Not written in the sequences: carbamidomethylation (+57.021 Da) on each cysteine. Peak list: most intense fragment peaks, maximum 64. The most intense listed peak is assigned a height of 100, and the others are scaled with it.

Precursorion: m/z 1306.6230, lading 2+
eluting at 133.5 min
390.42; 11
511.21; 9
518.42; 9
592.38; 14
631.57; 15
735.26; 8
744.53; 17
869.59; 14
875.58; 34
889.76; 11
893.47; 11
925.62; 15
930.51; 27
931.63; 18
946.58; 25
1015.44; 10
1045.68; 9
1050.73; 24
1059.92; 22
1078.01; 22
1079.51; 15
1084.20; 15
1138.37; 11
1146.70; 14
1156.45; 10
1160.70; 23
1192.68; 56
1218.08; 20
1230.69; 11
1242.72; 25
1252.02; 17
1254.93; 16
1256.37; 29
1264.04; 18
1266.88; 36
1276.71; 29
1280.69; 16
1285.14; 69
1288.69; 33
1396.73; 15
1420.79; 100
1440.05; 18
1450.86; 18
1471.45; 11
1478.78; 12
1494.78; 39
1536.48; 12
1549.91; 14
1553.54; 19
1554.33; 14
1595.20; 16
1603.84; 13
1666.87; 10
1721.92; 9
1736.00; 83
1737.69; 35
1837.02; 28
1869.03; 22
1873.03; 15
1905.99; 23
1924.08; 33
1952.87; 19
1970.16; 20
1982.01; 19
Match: IWSAACSTGEEPYTLAMLLDQQK, probability 0.99
Modifications: only the fixed ones; Molecular formula: C114H178N28O38S2; Calculated mass: 2611.2298 Da; Protein: Chemotaxis protein methyltransferase (cheR, P31105); Species: Bacillus subtilis; Observed mass: 2611.231 Da; Order not shown by the fragments: I1-C6, G9-E10, P12-Y13, T14-L15, D20-K23
Peak labels:
* 518.42 = y4
* 631.57 = y5
* 744.53 = y6
* 875.58 = y7
* 946.58 = y8
* 1045.68 = b10-18
* 1160.70 = y10
* 1192.68 = b11
* 1420.79 = y12
* 1549.91 = y13
* 1666.87 = b15
* 1736.00 = y15
* 1737.69 = b16
* 1837.02 = y16
* 1869.03 = b17
* 1905.99 = y17-18
* 1924.08 = y17
* 1982.01 = b18

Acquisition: Organism of origin: Bacillus subtilis subsp. subtilis str. 168. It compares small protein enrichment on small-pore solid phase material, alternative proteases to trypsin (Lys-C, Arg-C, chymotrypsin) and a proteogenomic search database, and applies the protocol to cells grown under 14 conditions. Conditions of this sample: strain: 168 trp+; material: cells; extract: Lys-C digest; method: LTQ Orbitrap Elite, CID. For digestion, trypsin was used. Fragmented using CID. Fragment tolerance: 0.5 m/z.